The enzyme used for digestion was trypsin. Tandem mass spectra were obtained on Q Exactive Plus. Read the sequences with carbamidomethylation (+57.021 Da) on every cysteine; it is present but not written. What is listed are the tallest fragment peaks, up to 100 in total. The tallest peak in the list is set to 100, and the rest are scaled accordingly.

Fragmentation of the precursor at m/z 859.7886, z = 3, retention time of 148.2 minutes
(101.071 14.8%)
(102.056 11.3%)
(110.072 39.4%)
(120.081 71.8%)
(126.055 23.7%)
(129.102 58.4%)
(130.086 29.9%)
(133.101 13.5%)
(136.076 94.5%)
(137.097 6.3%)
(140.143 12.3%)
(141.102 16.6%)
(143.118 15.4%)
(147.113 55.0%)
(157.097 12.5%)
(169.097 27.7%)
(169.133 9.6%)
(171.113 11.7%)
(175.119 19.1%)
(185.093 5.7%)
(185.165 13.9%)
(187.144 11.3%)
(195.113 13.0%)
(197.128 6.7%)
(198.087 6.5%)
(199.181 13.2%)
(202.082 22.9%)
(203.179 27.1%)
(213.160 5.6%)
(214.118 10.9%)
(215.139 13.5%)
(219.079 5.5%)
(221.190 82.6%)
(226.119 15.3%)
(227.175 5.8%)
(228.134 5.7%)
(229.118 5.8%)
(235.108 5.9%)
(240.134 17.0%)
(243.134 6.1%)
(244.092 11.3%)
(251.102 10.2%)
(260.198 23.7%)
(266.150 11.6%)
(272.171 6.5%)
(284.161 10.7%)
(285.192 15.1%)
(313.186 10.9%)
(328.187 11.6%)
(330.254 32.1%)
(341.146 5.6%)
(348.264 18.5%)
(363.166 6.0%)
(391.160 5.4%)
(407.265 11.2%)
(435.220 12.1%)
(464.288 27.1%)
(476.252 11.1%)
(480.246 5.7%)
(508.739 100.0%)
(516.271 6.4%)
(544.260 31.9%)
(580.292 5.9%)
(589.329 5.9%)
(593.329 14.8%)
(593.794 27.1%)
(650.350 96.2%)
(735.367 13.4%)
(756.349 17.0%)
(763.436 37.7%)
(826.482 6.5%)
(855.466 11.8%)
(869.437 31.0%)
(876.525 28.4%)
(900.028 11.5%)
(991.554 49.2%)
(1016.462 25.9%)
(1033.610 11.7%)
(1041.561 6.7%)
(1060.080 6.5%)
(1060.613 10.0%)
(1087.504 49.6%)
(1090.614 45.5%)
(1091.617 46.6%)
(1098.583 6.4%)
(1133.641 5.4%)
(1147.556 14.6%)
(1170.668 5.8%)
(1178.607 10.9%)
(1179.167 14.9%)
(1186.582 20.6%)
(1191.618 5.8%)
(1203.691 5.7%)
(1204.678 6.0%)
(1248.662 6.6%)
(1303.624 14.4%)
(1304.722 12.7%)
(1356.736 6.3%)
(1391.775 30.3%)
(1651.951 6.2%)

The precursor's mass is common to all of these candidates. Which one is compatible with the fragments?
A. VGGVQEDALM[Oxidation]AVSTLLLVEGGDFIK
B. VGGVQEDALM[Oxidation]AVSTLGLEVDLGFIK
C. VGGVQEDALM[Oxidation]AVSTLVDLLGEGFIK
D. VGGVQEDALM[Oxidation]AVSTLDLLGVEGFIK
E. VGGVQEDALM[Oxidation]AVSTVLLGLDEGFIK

The answer is VGGVQEDALM[Oxidation]AVSTLVDLLGEGFIK, option C.

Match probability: 0.99
Peak annotations: 101.071 is Imm-Q | 102.056 is Imm-E | 120.081 is Imm-F | 129.102 is a2 | 130.086 is y1-NH3 | 147.113 is y1 | 157.097 is b2 | 214.118 is b3 | 244.092 is internal GEG | 260.198 is y2 | 285.192 is a4 | 313.186 is b4 | 328.187 is internal LVD | 391.160 is internal GEGF | 407.265 is y3 | 464.288 is y4 | 593.329 is y5 | 650.350 is y6 | 756.349 is b8 | 763.436 is y7 | 869.437 is b9 | 876.525 is y8 | 991.554 is y9 | 1016.462 is b10 | 1087.504 is b11 | 1090.614 is y10 | 1091.617 is y10 iso1 | 1186.582 is b12 | 1203.691 is y11 | 1391.775 is y13